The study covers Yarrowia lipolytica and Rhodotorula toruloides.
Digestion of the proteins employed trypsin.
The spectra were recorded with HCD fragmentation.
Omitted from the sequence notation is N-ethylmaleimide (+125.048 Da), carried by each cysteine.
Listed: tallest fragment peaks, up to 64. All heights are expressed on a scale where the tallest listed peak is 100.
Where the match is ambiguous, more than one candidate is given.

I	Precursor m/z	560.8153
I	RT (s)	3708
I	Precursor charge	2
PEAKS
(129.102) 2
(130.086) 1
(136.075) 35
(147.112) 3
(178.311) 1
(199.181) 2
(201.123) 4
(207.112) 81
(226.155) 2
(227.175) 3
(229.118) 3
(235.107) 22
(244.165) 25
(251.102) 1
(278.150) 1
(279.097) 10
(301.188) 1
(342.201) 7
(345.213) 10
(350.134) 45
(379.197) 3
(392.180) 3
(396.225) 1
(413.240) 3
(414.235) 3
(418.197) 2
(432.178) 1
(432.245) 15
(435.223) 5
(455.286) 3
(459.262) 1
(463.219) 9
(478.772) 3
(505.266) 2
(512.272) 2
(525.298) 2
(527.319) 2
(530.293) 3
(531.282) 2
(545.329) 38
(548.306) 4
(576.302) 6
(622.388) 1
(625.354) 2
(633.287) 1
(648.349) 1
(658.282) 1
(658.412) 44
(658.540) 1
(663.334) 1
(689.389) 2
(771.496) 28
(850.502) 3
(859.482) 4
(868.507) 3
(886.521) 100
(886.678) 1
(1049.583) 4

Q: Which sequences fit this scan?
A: AYDLLLSTPK
Reliability: almost certain

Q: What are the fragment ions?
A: 147.112 -> y1; 244.165 -> y2; 345.213 -> y3; 432.245 -> y4; 545.329 -> y5; 658.412 -> y6; 771.496 -> y7; 886.521 -> y8; 1049.583 -> y9; 525.298 -> y9++; 235.107 -> b2; 350.134 -> b3; 463.219 -> b4; 576.302 -> b5; 689.389 -> b6; 129.102 -> y1-H2O; 130.086 -> y1-NH3; 226.155 -> y2-H2O; 414.235 -> y4-H2O; 527.319 -> y5-H2O; 868.507 -> y8-H2O; 207.112 -> a2; 435.223 -> a4; 548.306 -> a5; 199.181 -> internal LL-CO; 201.123 -> internal LS; 227.175 -> internal LL; 229.118 -> internal DL; 251.102 -> internal YD-CO; 279.097 -> internal YD; 342.201 -> internal DLL; 392.180 -> internal YDL; 455.286 -> internal DLLL; 505.266 -> internal YDLL; 136.075 -> immonium Y